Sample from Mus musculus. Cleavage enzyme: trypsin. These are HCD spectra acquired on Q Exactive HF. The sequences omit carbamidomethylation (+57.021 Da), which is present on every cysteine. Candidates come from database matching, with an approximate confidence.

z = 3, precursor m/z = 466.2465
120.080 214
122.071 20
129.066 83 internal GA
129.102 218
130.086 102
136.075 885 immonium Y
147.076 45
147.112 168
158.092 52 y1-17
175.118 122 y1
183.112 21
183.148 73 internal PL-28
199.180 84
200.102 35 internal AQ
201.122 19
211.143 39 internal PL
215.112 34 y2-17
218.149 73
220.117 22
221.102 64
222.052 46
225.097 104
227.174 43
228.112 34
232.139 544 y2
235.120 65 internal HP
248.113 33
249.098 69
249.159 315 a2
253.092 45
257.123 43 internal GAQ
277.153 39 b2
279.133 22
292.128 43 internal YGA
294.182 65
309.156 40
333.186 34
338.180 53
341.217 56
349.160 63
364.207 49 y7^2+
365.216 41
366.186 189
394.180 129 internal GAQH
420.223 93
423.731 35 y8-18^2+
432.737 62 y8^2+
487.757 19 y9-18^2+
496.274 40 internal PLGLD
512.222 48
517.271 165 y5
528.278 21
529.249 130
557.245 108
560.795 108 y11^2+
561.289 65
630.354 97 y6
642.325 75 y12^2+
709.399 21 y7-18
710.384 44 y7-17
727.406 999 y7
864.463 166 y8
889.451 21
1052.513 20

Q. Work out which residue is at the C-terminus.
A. Arginine, written R.

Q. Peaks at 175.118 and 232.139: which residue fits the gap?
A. The match is glycine (G): gap 57.021, residue mass 57.021.

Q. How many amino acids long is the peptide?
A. 13 amino acid residues.

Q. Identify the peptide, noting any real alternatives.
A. IYGAQHPLGLDGR
Certainty: 0.99

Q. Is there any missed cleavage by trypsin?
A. None.